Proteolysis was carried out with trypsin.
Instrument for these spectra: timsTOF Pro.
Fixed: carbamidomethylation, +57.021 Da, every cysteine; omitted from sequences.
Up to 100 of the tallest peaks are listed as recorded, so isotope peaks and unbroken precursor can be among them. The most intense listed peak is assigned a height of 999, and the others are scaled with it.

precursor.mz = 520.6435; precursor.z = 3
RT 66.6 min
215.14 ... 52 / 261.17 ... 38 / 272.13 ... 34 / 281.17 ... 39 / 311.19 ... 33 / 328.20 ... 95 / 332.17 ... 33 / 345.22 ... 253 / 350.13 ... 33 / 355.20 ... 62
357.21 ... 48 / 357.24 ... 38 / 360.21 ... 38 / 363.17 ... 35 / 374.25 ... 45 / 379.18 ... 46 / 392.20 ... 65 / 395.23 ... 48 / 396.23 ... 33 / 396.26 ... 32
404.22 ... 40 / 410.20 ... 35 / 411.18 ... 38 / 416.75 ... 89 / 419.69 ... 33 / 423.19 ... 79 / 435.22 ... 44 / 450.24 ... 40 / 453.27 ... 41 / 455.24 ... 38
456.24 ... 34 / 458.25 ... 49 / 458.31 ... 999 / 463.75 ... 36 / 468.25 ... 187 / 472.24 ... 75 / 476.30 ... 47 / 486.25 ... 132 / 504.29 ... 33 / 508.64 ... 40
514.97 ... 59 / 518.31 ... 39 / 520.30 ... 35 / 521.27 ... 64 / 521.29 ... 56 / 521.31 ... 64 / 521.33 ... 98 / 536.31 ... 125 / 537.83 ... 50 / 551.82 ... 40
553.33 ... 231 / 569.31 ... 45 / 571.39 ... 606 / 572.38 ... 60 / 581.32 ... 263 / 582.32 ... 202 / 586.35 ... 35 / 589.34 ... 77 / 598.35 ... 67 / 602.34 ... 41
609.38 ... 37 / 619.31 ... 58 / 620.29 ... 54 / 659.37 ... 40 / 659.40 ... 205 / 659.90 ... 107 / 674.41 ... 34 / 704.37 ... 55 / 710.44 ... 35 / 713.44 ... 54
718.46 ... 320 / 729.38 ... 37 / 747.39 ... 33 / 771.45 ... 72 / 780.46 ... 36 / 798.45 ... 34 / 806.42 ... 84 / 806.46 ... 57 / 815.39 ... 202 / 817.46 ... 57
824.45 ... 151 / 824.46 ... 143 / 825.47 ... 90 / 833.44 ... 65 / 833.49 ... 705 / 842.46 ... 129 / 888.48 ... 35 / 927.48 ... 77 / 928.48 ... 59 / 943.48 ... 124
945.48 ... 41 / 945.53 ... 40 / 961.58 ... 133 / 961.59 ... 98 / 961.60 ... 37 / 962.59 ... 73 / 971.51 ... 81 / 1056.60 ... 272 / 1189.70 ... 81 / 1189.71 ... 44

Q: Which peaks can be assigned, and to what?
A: 215.14 [a2], 328.20 [y3-NH3], 345.22 [y3], 357.21 [internal IKD], 458.31 [y4], 468.25 [b4-H2O], 472.24 [internal DIKD], 486.25 [b4], 514.97 [parent-NH3^3], 537.83 [y9^2], 571.39 [y5], 581.32 [b5-H2O], 582.32 [b5-H2O iso1], 586.35 [y10-H2O^2], 659.40 [y11^2], 659.90 [y11^2 iso1], 718.46 [y6], 780.46 [parent^2], 824.45 [b7-H2O], 833.49 [y7], 842.46 [b7], 961.58 [y8], 962.59 [y8 iso1], 971.51 [b8-H2O], 1189.70 [y10]

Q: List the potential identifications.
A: {"EIKDIKDFLLVAR": "99%"}

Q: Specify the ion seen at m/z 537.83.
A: m/z 537.83 represents y9^2, namely the last 9 residues (IKDFLLVAR), charge 2+.

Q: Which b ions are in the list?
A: b4 and b7.

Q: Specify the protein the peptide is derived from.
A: Large ribosomal subunit protein eL38 (EDS130_LOCUS21191, A0A814QSC6, Adineta ricciae), residues 4 to 16; number of other genes with the same peptide: 1.

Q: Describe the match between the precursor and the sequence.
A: The calculated value is m/z 520.6434, and the resulting error is +0.3 ppm.